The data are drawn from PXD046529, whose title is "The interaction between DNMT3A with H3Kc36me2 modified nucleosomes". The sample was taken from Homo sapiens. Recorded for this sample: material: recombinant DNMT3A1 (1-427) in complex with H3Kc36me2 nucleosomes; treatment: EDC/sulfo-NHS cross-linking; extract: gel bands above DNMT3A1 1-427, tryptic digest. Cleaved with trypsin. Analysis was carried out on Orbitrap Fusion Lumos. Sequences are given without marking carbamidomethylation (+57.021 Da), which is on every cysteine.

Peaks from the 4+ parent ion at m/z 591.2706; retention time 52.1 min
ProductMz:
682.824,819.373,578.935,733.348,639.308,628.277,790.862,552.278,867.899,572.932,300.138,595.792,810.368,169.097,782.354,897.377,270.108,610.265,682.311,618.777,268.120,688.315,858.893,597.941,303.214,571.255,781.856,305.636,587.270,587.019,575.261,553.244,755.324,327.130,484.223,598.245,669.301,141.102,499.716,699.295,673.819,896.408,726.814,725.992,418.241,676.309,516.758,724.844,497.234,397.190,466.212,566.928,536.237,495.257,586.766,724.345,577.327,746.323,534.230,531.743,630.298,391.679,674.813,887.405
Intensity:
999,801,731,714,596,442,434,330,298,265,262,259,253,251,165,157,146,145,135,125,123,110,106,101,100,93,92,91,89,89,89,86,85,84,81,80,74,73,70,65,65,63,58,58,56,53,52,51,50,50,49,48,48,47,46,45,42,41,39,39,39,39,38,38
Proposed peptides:
1. PAMPSSGPGDTSSSAAEREEDRK (0.99)
Chemical formula: C93H152N30O40S
Precursor error: +1.3 ppm
Share of listed intensity explained: 83%
Taxon: Homo sapiens
Residues whose order the peaks leave open: P1-A2, A16-E20, R22-K23
Fragment assignments: 141.102: a2; 169.097: b2; 270.108: internal-PGD; 300.138: b3; 303.214: y2; 327.130: internal-GPGD; 397.190: b4; 418.241: y3; 466.212: b5-H2O; 484.223: b5; 516.758: y8++; 552.278: y9++; 553.244: b6-H2O; 571.255: b6; 578.935: y16+++; 586.766: parent-H2O++++; 587.019: parent-NH3++++; 587.270: parent-NH3++++ 13C; 595.792: y10++; 597.941: y17+++; 610.265: b7-H2O; 628.277: b7; 630.298: y11-H2O++; 639.308: y11++; 673.819: y12-H2O++; 682.824: y12++; 688.315: y20+++; 724.345: y13-H2O++; 724.844: y13-H2O++ 13C; 733.348: y13++; 781.856: y14-H2O++; 782.354: b9; 790.862: y14++; 810.368: y15-H2O++; 819.373: y15++; 858.893: y16-H2O++; 867.899: y16++; 887.405: y17-H2O++; 896.408: y17++; 897.377: b10